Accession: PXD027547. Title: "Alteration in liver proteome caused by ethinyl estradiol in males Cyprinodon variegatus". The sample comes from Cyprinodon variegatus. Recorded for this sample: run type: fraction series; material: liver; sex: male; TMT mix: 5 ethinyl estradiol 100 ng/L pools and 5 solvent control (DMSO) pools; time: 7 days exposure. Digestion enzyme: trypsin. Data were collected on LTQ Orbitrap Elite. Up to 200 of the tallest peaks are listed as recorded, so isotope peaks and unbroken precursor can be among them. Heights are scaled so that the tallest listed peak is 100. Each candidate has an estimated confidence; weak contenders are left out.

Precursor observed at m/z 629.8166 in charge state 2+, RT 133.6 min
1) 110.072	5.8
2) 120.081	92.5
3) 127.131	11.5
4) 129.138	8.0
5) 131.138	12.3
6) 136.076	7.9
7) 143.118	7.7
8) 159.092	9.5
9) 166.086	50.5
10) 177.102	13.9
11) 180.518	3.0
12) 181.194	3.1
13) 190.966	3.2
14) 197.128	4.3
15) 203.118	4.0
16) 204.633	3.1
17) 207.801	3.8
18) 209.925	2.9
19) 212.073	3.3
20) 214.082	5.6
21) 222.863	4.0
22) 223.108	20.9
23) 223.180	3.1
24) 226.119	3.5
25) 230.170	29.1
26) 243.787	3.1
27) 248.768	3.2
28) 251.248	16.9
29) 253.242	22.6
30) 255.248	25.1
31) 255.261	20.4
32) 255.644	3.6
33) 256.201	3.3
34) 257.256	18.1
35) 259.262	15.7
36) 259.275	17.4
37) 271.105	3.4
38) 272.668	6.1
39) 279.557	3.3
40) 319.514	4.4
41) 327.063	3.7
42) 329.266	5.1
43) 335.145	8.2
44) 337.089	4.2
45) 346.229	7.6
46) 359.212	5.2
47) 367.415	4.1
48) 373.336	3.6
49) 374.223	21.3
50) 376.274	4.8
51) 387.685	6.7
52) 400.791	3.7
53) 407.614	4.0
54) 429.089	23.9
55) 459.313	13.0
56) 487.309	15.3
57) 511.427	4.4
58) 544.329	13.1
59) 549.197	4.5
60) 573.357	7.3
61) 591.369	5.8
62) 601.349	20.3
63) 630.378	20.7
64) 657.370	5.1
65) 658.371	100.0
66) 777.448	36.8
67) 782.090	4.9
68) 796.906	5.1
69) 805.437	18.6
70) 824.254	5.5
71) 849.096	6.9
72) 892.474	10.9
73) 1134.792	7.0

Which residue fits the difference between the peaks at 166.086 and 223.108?
With a residue mass of 57.021, glycine (G) matches the gap of 57.022.

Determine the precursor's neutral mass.
Neutral mass = 2 × (m/z − 1.00728) = 1257.619 Da.

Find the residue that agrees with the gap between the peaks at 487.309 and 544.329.
A difference of 57.020 is observed; it matches glycine (G), residue mass 57.021.

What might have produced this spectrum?
1) (tmt)-GSLGGGFSSGGF, 99%

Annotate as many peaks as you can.
120.08 → imm. F
127.13 → tag reporter
129.14 → tag reporter
131.14 → tag reporter
166.09 → y1+
223.11 → y2+
230.17 → cleaved tag
346.23 → a2+
374.22 → b2+
459.31 → a3+
487.31 → b3+
544.33 → b4+
573.36 → a5+
601.35 → b5+
630.38 → a6+
658.37 → b6+
777.45 → a7+
805.44 → b7+
892.47 → b8+

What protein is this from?
Keratin, type I cytoskeletal 10 (KRT10, P13645, Homo sapiens), residues 41 to 52.

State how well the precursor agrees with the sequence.
From the calculated m/z, 629.8169, an error of -0.5 ppm follows.

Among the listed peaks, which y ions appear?
y1 and y2.

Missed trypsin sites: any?
No.